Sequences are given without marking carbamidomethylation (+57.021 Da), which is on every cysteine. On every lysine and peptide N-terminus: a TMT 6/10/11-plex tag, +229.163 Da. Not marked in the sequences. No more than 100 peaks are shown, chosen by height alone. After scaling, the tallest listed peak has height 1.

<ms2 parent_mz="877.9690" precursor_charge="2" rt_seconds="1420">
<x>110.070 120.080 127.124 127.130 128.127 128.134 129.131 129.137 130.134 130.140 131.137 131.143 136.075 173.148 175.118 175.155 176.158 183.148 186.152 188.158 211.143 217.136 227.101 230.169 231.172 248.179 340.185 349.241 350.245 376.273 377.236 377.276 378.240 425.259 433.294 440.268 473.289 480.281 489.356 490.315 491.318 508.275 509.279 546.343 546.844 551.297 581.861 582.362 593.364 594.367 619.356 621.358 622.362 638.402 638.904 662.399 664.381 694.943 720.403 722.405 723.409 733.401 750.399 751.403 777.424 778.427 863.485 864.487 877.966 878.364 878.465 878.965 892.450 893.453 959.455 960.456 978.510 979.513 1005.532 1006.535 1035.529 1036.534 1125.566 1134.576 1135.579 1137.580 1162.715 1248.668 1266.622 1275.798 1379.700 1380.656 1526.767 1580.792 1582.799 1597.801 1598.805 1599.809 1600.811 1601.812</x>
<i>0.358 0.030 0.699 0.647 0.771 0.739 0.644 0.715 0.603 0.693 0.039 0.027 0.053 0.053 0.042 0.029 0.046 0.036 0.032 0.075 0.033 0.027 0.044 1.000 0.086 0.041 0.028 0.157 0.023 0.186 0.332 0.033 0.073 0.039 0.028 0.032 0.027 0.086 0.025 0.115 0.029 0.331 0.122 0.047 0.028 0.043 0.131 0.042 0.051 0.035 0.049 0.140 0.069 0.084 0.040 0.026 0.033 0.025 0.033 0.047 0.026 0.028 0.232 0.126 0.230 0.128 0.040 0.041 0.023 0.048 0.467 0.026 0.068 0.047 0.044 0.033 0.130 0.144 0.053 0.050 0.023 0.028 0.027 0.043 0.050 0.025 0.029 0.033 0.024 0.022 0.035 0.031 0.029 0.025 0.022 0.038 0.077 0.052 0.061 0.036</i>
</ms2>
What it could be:
* FMIELDGTENK	99%
Modifications: only the fixed ones | Elemental formula: C72[13C]8H129N15[15N]2O24S | Backbone bonds with an ion: 10 of 10 | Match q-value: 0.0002 | Neutral mass: 1753.923 Da | Order not shown by the fragments: none
Fragment assignments:
376.27: y1
490.32: y2
619.36: y3
720.40: y4
777.42: y5
892.45: y6
1005.53: y7
1134.58: y8
377.24: b1
508.28: b2
621.36: b3
750.40: b4
863.49: b5
978.51: b6
1035.53: b7
473.29: y2-NH3
349.24: a1
480.28: a2
593.36: a3
722.41: a4
877.97: p^2
120.08: F immonium
230.17: tag ion
127.12: reporter
127.13: reporter
128.13: reporter
128.13: reporter
129.13: reporter
129.14: reporter
130.13: reporter
130.14: reporter
131.14: reporter
131.14: reporter
231.17: tag ion isotope
350.25: a1 isotope
377.28: y1 isotope
378.24: b1 isotope
491.32: y2 isotope
509.28: b2 isotope
594.37: a3 isotope
622.36: b3 isotope
723.41: a4 isotope
751.40: b4 isotope
778.43: y5 isotope
864.49: b5 isotope
893.45: y6 isotope
979.51: b6 isotope
1006.54: y7 isotope
1036.53: b7 isotope
1135.58: y8 isotope

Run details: Peptides were produced with trypsin as the protease. The experiment used HCD for fragmentation.